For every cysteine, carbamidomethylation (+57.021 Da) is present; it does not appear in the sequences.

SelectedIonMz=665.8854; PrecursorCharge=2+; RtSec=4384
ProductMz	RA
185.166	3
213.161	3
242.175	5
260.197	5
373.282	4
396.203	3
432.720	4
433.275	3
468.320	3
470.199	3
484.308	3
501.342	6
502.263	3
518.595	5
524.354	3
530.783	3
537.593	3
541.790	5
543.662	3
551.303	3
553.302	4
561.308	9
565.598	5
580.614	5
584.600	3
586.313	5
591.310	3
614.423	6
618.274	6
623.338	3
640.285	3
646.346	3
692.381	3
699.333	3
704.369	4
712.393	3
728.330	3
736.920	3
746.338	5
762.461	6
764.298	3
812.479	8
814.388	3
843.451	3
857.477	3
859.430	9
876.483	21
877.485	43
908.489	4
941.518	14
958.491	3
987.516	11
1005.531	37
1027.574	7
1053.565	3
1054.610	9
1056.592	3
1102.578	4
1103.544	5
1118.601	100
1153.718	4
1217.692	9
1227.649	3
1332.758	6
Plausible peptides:
1. LVLEDM[+15.9949]IQLLK (confidence 99%)
Mods: oxidation on M6
Error: -1.1 ppm
Share of listed intensity explained: 49%
Bonds covered: 8 of 10
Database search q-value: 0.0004
Precursor neutral mass: 1329.756 Da
Stretches of unproven order: D5-M6, L10-K11
Explained peaks:
* 185.166 = a2
* 213.161 = b2
* 260.197 = y2
* 373.282 = y3
* 468.320 = int. IQLL
* 484.308 = y4-NH3
* 501.342 = y4
* 551.303 = y9-NH3(2+)
* 614.423 = y5
* 699.333 = b6-H2O
* 876.483 = y7
* 958.491 = b8
* 987.516 = y8-H2O
* 1005.531 = y8
* 1053.565 = b9-H2O
* 1054.610 = y9-CH4SO
* 1118.601 = y9
* 1217.692 = y10

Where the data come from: The digestion used trypsin. Instrument | timsTOF Pro.